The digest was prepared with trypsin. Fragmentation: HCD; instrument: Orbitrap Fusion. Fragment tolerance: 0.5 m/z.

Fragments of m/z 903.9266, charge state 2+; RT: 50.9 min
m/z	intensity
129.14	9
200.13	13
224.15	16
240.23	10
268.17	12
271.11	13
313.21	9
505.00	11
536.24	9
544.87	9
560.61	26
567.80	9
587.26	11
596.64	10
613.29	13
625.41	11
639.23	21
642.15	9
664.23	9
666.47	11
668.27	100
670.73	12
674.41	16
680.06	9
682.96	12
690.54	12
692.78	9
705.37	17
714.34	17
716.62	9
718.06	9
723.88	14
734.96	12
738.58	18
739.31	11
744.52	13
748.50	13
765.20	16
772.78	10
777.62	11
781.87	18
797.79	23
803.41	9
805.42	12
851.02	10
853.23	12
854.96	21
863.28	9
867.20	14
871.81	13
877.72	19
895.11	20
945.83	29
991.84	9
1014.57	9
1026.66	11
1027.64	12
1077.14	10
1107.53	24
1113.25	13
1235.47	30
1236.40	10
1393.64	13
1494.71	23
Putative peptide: QAITSAGAGC[+71.0371]MAALDAER [0.35]
Fragment annotation: y12 at 1235.47; y10 at 1107.53; y15 at 1494.71; p-H2O^2 at 895.11; y6 at 674.41; y14 at 1393.64; b2 at 200.13; y12 M+1 at 1236.40; b3 at 313.21